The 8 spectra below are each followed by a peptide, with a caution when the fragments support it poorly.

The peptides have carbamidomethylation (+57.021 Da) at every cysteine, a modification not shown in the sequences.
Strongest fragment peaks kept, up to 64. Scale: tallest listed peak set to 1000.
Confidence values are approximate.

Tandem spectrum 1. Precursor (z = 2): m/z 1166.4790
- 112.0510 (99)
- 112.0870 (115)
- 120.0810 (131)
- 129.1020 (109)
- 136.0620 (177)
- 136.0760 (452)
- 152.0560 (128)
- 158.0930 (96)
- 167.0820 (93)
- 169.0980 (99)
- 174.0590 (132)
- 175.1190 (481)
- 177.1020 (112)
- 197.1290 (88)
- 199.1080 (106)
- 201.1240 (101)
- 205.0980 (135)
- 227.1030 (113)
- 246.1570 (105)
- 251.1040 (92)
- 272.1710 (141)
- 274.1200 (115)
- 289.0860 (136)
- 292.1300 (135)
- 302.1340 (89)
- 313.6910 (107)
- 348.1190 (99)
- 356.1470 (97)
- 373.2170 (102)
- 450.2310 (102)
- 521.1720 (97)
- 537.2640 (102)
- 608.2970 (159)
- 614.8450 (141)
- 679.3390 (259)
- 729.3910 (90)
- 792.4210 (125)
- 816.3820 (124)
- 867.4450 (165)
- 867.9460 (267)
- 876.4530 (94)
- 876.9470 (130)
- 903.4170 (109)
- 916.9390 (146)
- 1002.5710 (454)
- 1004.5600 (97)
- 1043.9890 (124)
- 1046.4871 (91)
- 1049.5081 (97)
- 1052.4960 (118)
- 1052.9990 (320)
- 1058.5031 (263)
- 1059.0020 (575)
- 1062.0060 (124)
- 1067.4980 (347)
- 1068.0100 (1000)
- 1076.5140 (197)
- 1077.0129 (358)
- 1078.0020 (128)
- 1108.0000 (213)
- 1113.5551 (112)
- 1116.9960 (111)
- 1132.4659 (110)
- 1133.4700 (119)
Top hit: GFSVDPEENAGYM[+15.9949]TEYVAT[+79.9663]R, very low or GFSVDPEENAGYM[+15.9949]T[+79.9663]EYVATR, very low
Peaks accounted for for the first candidate: imm(R-NH3) = 112.0870, imm(F) = 120.0810, imm(Y) = 136.0760, y1-NH3 = 158.0930, y1 = 175.1190, a2 = 177.1020, b2 = 205.0980, b3-H2O = 274.1200, b3 = 292.1300

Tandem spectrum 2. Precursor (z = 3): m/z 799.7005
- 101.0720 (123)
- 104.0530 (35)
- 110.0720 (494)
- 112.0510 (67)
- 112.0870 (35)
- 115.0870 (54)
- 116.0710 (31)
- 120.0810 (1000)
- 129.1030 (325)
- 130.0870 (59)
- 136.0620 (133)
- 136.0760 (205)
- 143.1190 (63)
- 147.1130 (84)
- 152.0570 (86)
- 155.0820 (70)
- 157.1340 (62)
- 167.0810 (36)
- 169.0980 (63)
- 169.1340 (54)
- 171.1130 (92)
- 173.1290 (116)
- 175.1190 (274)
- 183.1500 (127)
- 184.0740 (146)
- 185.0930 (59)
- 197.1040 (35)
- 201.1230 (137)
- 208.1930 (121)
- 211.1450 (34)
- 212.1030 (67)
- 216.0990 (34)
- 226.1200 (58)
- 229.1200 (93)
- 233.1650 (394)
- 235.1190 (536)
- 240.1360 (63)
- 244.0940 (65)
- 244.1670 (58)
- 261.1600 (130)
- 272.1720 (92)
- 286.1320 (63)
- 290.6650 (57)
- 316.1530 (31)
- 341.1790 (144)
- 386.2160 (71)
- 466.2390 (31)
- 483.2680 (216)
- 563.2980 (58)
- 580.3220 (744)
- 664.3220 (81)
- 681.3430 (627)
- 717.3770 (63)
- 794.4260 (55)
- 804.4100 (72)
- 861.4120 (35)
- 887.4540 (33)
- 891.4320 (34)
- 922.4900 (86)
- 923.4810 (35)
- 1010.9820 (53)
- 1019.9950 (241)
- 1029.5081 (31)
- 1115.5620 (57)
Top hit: HPS[+79.9663]FTQQAIQDLM[+15.9949]SHPPPNR, low or HPSFT[+79.9663]QQAIQDLM[+15.9949]SHPPPNR, very low or HPSFTQQAIQDLM[+15.9949]S[+79.9663]HPPPNR, very low
Peaks accounted for for the first candidate: imm(Q) = 101.0720, imm(M) = 104.0530, imm(H) = 110.0720, imm(R-NH3) = 112.0870, imm(F) = 120.0810, y1 = 175.1190, int. DL-CO = 201.1230, int. PN = 212.1030, int. QD-CO = 216.0990, int. DL = 229.1200, b2 = 235.1190, int. QD = 244.0940, y5^2 = 290.6650, y3 = 386.2160, y4-NH3 = 466.2390, y4 = 483.2680, y5-NH3 = 563.2980, y5 = 580.3220, y6 = 717.3770, y7 = 804.4100, y8-CH4SO = 887.4540, y10-CH4SO = 1115.5620

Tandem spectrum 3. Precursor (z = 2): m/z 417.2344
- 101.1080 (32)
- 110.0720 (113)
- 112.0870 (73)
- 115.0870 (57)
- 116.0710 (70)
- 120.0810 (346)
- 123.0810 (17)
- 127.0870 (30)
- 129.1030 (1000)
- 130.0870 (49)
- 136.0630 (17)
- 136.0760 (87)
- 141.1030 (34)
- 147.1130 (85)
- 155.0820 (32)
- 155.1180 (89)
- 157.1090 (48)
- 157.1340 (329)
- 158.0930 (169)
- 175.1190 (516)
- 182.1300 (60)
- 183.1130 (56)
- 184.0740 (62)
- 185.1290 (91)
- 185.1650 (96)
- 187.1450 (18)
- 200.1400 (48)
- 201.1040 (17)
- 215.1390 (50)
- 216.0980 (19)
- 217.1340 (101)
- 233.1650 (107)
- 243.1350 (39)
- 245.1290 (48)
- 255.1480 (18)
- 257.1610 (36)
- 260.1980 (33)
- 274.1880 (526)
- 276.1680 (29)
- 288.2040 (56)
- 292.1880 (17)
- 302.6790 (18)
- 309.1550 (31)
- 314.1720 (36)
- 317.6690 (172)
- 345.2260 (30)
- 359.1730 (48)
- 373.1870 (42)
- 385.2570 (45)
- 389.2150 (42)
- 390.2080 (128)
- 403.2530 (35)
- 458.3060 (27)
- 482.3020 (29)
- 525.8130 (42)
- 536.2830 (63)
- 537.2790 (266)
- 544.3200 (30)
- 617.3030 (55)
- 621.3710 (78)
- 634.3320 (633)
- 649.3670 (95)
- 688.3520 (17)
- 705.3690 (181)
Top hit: KAPFNTR, high
Error: -1.5 ppm
Peaks accounted for: a1 = 101.1080, imm(R-NH3) = 112.0870, imm(F) = 120.0810, y1-H2O = 157.1090, y1-NH3 = 158.0930, y1 = 175.1190, b2-H2O = 182.1300, b2-NH3 = 183.1130, b2 = 200.1400, int. NT = 216.0980, int. PF-CO = 217.1340, int. PF = 245.1290, y2 = 276.1680, y5-NH3^2 = 309.1550, y5^2 = 317.6690, int. PFN = 359.1730, y3-NH3 = 373.1870, y3 = 390.2080, y4 = 537.2790, y5-NH3 = 617.3030, y5 = 634.3320, y6 = 705.3690

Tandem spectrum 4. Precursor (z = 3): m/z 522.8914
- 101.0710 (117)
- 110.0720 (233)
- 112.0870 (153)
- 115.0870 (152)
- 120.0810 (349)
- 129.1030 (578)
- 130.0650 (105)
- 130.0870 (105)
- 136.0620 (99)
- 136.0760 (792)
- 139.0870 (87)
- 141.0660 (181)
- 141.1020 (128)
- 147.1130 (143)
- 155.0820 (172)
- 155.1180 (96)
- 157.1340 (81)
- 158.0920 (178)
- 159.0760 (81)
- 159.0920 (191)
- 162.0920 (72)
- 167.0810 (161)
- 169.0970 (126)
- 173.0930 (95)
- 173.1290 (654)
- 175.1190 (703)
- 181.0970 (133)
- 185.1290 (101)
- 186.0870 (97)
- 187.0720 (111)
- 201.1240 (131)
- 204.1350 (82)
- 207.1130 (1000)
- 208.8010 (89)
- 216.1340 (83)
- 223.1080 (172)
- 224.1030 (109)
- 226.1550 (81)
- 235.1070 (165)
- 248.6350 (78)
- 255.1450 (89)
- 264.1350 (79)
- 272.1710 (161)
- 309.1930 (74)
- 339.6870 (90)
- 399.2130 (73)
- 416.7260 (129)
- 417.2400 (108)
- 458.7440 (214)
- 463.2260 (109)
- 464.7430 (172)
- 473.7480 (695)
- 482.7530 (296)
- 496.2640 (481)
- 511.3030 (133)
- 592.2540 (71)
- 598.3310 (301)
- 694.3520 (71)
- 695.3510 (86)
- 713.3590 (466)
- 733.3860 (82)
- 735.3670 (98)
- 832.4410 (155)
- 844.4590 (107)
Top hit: ADSYAEPGS[+79.9663]LPSHR, fairly high
Error: +0.8 ppm
Peaks accounted for: imm(H) = 110.0720, imm(R-NH3) = 112.0870, imm(Y) = 136.0760, y1-NH3 = 158.0920, a2 = 159.0760, y1 = 175.1190, b2 = 187.0720, y4^2 = 248.6350, y6-H3PO4^2 = 339.6870, y3 = 399.2130, y8-H3PO4^2 = 416.7260, y4 = 496.2640, y8-H3PO4 = 832.4410

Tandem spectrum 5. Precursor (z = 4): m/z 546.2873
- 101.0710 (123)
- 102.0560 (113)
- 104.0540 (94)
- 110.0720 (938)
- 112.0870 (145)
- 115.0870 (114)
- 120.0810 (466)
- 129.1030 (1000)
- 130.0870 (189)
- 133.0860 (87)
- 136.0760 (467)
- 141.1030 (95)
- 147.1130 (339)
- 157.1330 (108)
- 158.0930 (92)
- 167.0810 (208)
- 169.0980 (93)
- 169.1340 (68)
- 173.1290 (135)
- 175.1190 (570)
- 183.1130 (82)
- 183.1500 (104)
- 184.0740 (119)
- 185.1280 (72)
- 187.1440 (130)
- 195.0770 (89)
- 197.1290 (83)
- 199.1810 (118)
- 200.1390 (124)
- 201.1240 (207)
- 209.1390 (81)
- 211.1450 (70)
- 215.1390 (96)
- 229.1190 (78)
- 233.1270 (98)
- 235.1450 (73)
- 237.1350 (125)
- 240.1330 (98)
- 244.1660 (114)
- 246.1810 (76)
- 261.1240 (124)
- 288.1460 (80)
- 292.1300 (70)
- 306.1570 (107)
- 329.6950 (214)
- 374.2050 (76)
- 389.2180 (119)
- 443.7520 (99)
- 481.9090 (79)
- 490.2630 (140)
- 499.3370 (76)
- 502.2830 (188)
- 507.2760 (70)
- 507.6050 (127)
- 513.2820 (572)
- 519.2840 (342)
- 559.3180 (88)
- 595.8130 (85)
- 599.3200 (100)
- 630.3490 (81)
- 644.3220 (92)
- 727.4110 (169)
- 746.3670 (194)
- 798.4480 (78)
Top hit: LLKPYLPS[+79.9663]PPLHPSEQASK, very low or LLKPY[+79.9663]LPSPPLHPSEQASK, very low
Peaks accounted for for the first candidate: imm(Q) = 101.0710, imm(E) = 102.0560, imm(H) = 110.0720, y1-H2O = 129.1030, y1-NH3 = 130.0870, imm(Y) = 136.0760, y1 = 147.1130, b3-H2O^2 = 169.1340, a2 = 199.1810, int. PYL = 374.2050, int. KPY = 389.2180, y11^2 = 595.8130, y7 = 746.3670

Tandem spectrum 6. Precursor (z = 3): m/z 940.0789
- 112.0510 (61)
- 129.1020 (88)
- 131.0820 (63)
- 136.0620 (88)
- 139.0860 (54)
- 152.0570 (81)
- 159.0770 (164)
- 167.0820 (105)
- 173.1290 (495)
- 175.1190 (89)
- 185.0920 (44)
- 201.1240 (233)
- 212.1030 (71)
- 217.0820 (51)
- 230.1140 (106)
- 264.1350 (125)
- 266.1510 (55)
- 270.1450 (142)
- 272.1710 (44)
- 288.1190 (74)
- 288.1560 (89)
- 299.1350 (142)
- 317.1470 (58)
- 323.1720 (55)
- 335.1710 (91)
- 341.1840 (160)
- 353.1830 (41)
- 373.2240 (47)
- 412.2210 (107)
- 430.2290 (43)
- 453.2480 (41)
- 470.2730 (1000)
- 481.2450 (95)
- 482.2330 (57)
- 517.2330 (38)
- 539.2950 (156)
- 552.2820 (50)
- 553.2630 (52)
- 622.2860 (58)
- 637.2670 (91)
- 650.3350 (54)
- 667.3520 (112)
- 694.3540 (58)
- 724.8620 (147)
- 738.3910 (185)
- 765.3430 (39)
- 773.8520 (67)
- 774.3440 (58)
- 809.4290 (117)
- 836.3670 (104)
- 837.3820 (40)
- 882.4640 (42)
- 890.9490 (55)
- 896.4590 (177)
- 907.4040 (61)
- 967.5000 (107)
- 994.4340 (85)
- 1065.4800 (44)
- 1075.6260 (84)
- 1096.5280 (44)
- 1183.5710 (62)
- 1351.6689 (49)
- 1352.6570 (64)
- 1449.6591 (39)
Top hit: SISAASAESSTIS[+79.9663]PPASEASAAQS[+79.9663]PPTR, low or SISAASAES[+79.9663]STISPPASEASAAQS[+79.9663]PPTR, very low or SISAASAESS[+79.9663]TISPPASEASAAQS[+79.9663]PPTR, very low or SISAASAESST[+79.9663]ISPPASEASAAQS[+79.9663]PPTR, very low
Peaks accounted for for the first candidate: int. SA-CO = 131.0820, int. SA = 159.0770, a2 = 173.1290, y1 = 175.1190, b2 = 201.1240, int. SAA-H2O = 212.1030, int. ES = 217.0820, int. SAA = 230.1140, int. PPA = 266.1510, b3-H2O = 270.1450, int. SAE = 288.1190, b3 = 288.1560, int. SAAS = 317.1470, b4-H2O = 341.1840, int. PPAS = 353.1830, y3 = 373.2240, b5-H2O = 412.2210, b5 = 430.2290, y4-NH3 = 453.2480, y4 = 470.2730, y5-H3PO4 = 539.2950, int. PPASEA = 553.2630, y5 = 637.2670, y6-H3PO4 = 667.3520, y15-H3PO4^2 = 724.8620, y7-H3PO4 = 738.3910, y6 = 765.3430, y15^2 = 773.8520, y8-H3PO4 = 809.4290, y7 = 836.3670, y9-H3PO4 = 896.4590, y8 = 907.4040, y10-H3PO4 = 967.5000, y9 = 994.4340, y10 = 1065.4800, y11-H3PO4 = 1096.5280, y12-H3PO4 = 1183.5710, y14-H3PO4 = 1351.6689, y14 = 1449.6591

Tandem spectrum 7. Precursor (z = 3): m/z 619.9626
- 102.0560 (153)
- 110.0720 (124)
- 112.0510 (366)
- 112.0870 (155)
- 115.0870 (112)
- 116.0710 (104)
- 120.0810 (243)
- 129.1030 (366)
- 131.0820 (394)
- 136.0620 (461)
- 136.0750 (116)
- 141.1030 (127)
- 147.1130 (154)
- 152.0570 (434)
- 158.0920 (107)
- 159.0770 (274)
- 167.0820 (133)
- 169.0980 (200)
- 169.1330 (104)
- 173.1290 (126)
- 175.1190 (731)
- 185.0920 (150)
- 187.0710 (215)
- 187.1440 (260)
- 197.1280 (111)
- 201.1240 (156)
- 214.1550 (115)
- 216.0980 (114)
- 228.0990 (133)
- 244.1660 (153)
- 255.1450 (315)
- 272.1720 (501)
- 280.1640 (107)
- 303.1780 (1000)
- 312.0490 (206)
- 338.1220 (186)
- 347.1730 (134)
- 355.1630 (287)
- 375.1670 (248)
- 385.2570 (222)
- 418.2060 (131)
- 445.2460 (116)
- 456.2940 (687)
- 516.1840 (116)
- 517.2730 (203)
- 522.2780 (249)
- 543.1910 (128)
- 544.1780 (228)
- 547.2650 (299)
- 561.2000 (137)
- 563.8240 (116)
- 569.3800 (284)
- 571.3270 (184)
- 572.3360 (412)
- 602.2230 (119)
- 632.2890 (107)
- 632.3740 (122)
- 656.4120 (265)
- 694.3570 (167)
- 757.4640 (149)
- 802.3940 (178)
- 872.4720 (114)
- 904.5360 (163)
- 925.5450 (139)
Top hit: QPS[+79.9663]PAPAADADTSIAIPR, high
Error: -0.5 ppm
Peaks accounted for: imm(R-NH3) = 112.0870, y1-NH3 = 158.0920, y1 = 175.1190, y2-NH3 = 255.1450, y2 = 272.1720, int. PAAD = 355.1630, y3 = 385.2570, y4 = 456.2940, b5-H2O = 543.1910, b5-NH3 = 544.1780, b5 = 561.2000, y5 = 569.3800, y6 = 656.4120, y7 = 757.4640

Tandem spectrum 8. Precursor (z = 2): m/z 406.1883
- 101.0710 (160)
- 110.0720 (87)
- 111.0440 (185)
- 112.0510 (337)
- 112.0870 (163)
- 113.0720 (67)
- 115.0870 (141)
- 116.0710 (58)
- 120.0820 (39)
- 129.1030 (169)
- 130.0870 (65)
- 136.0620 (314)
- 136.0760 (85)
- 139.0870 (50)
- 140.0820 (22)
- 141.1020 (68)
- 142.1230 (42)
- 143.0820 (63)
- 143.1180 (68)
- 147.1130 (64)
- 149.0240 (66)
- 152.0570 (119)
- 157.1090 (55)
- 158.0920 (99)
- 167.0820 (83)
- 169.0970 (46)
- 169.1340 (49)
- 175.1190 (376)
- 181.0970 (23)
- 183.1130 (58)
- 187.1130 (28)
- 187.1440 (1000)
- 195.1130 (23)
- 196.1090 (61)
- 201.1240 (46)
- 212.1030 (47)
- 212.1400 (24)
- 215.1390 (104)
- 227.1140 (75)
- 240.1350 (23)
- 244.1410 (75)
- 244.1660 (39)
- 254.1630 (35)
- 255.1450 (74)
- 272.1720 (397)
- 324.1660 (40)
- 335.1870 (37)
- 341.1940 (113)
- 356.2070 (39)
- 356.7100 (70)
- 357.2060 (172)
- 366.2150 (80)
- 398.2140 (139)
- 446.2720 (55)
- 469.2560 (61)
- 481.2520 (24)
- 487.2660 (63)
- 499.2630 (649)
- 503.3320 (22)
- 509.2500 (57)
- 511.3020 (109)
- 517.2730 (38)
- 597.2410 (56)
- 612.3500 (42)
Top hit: TLTGS[+79.9663]PR, fairly high
Error: -2.0 ppm
Peaks accounted for: imm(R-NH3) = 112.0870, y1-H2O = 157.1090, y1-NH3 = 158.0920, y1 = 175.1190, a2 = 187.1440, b2 = 215.1390, y2-H2O = 254.1630, y2-NH3 = 255.1450, y2 = 272.1720, y3-H3PO4 = 341.1940, parent-H3PO4^2 = 357.2060, y4-H3PO4 = 398.2140, y5-H3PO4 = 499.2630, y5 = 597.2410, y6-H3PO4 = 612.3500

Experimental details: This sample is of Neurospora crassa origin. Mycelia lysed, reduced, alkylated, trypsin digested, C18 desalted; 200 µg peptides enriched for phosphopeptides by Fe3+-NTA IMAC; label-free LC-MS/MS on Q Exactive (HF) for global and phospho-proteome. Protein digestion was performed with trypsin.